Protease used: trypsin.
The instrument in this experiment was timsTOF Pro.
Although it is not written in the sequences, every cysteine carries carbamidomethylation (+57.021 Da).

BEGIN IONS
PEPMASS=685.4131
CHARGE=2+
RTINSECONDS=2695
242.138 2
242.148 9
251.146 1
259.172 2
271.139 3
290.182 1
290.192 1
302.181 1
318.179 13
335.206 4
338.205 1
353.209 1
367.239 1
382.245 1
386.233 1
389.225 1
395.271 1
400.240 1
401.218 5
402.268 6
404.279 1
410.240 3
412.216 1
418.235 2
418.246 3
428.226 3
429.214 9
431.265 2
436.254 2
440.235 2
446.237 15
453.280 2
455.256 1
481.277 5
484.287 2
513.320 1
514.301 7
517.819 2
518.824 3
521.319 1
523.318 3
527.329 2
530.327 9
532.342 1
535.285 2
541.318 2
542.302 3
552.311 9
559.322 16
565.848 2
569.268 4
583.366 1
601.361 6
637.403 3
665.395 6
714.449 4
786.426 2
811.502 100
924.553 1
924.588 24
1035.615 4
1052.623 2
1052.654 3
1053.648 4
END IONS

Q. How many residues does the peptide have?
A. Residue count: 13.

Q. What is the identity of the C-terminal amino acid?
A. It is lysine (K).

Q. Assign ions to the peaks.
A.
internal-LQ 242.148
internal-AQA 271.139
a3 290.182
b3 318.179
y4 402.268
internal-PIAQ 410.240
a4 418.246
b4-H2O 428.226
b4-NH3 429.214
b4 446.237
internal-PIAQA 481.277
y5 530.327
b5-H2O 541.318
b5-NH3 542.302
internal-PIAQAA 552.311
b5 559.322
y11^2 583.366
y6 601.361
y7 714.449
y8 811.502
y9 924.588
y10-NH3 1035.615
y10 1052.654

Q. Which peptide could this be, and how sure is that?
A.
1. GFLQLPIAQAALK [99%]

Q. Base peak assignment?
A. The ion observed at m/z 811.502 is y8. It represents the last 8 residues (PIAQAALK), charge 1+.